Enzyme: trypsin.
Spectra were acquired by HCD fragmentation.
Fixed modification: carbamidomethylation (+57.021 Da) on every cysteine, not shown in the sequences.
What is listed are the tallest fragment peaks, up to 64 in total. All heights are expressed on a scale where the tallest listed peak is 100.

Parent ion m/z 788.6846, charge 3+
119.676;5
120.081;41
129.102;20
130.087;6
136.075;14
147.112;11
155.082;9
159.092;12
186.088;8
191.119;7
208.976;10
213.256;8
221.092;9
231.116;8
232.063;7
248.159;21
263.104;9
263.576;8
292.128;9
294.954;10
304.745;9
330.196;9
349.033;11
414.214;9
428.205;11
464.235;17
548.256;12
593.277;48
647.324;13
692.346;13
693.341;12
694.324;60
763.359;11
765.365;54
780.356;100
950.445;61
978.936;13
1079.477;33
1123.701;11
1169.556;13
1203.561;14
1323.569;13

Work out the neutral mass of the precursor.
Mass (neutral) 2363.032 Da, computed as (m/z − 1.00728) × 3.

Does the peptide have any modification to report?
No reportable modification.

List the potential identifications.
YGAAMVVMAFDEEGQATETDTK (0.99)

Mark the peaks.
147.112,y1
248.159,y2
464.235,y4
694.324,y6
765.365,y7
950.445,y9
1079.477,y10
1323.569,y12
221.092,b2
292.128,b3
593.277,b6
692.346,b7
129.102,y1-H2O
130.087,y1-NH3
186.088,int. GQ
231.116,int. MV
263.104,int. FD
120.081,immonium F
136.075,immonium Y

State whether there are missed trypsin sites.
No, none.

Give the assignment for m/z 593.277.
You are looking at b6 at m/z 593.277, which corresponds to the first 6 residues (YGAAMV), charge 1+.

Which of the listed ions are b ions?
b2, b3, b6 and b7.